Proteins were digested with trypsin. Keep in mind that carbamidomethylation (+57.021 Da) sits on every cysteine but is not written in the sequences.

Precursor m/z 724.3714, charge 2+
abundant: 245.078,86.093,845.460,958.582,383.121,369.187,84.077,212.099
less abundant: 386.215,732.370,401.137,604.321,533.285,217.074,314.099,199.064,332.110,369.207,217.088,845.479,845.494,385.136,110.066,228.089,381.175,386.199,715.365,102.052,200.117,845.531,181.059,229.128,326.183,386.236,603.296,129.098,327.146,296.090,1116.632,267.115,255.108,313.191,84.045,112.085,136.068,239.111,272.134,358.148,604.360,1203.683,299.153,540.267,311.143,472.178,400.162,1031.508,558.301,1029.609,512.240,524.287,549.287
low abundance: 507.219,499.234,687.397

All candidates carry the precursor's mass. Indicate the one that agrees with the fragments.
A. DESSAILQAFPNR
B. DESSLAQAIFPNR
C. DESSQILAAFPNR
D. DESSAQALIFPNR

It is A, DESSAILQAFPNR. Matched ions (b and y): 11 for A, 8 for B, 8 for C and 8 for D.

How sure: 99%
Fragment ions: y3 = 386.215 | y4 = 533.285 | y5 = 604.321 | y6 = 732.370 | y7 = 845.460 | y8 = 958.582 | y9 = 1029.609 | y10 = 1116.632 | y11 = 1203.683 | b2 = 245.078 | b3 = 332.110 | y2-NH3 = 272.134 | y3-NH3 = 369.187 | b3-H2O = 314.099 | b4-H2O = 401.137 | b5-H2O = 472.178 | a2 = 217.088 | prec-H2O++ = 715.365 | internal LQA = 313.191 | imm E-H2O = 84.045 | imm E = 102.052 | imm R-NH3 = 112.085